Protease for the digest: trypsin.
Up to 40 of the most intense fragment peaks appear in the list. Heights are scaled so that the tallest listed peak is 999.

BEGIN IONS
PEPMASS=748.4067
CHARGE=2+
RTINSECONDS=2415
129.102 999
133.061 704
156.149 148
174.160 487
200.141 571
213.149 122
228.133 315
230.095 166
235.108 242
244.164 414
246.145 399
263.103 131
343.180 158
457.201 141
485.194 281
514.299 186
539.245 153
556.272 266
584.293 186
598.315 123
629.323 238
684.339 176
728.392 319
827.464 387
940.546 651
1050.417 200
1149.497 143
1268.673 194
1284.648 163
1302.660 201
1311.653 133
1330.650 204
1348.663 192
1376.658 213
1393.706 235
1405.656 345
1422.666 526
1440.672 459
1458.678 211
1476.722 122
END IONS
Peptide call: NLDNVLVVDGNVPK (99%)
Modified residues: none
Molecular formula: C65H110N18O22
Error: -3.6 ppm
Share of listed intensity explained: 42%
Backbone bonds with an ion: 8 of 13
Observed mass: 1494.799 Da
Residues whose order the peaks leave open: N1-L2, D3-N4, G10-V12, P13-K14
Peak assignments: y1-H2O = 129.102 | a2 = 200.141 | b2 = 228.133 | y2 = 244.164 | b4 = 457.201 | y5 = 514.299 | b5-NH3 = 539.245 | b5 = 556.272 | y6 = 629.323 | y7 = 728.392 | y8 = 827.464 | y9 = 940.546 | y12 = 1268.673